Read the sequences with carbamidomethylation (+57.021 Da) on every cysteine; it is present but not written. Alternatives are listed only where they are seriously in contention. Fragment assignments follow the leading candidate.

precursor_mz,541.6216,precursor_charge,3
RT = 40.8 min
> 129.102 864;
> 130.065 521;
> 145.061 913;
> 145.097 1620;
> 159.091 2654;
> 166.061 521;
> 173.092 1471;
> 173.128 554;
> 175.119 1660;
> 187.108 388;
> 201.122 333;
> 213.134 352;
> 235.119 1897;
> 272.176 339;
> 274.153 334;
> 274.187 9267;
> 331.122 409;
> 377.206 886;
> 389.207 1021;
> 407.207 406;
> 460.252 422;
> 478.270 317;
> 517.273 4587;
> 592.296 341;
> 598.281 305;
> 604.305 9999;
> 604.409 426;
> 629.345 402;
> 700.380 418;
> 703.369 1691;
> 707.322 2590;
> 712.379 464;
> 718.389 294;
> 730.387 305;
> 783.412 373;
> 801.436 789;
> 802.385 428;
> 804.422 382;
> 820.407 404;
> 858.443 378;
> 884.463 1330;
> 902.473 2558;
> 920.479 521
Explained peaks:
175.119 y1
274.187 y2
460.252 y4
517.273 y5
604.305 y6
703.369 y7
804.422 y8
173.092 b2
407.207 b4
718.389 b7
920.479 b9
700.380 b7-18
902.473 b9-18
145.097 a2
145.061 int(SG)
173.128 int(TV-28)
187.108 int(VS)
201.122 int(TV)
235.119 int(PH)
Potential peptides:
* ATPHPLTTTVSGADVR, probability 0.99
Calculated mass: 1621.8424 Da; Precursor mass error: +0.4 ppm; Protein: Glutamate--tRNA ligase (gltX, A0A4Y4B246)

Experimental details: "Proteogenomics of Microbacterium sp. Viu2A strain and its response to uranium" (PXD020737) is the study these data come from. The origin of the sample is Microbacterium sp. Sample conditions: strain: Viu2A. Enzyme used for proteolysis: trypsin. Recorded on Q Exactive HF.